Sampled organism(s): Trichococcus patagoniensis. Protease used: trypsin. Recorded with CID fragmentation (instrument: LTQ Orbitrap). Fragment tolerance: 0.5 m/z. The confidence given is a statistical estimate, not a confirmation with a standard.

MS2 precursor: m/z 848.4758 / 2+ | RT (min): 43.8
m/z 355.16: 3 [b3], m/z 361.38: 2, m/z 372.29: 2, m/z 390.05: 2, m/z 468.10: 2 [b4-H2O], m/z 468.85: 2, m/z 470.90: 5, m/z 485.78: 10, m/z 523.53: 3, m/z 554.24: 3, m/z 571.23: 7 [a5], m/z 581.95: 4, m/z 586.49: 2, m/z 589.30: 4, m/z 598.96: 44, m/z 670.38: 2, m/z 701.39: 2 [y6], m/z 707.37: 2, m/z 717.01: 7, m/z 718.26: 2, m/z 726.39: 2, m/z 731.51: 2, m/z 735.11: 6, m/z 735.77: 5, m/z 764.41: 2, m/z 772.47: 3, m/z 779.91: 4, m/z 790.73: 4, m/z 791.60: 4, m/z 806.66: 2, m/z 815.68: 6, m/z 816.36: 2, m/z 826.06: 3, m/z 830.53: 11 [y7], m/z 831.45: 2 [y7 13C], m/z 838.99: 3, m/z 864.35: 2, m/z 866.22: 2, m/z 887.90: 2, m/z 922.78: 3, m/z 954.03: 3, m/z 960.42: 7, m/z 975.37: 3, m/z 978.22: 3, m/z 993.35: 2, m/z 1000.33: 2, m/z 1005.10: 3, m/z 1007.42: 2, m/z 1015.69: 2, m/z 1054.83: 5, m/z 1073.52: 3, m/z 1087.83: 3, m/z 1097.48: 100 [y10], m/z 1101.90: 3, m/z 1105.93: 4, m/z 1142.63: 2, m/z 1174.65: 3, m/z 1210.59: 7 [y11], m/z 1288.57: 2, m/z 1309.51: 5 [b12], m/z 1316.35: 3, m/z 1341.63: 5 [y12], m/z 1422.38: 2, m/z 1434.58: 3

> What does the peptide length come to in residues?
The peptide is 15 residues long.

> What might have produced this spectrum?
ILQMIPGLENAEIVR (firm, 99%)

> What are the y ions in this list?
y6, y7, y10, y11 and y12.

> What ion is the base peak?
Assignment for m/z 1097.48: y10, i.e. the last 10 residues (PGLENAEIVR), charge 1+.

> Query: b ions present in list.
b3 and b12.

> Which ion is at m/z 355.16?
Assignment for m/z 355.16: b3, i.e. the first 3 residues (ILQ), charge 1+.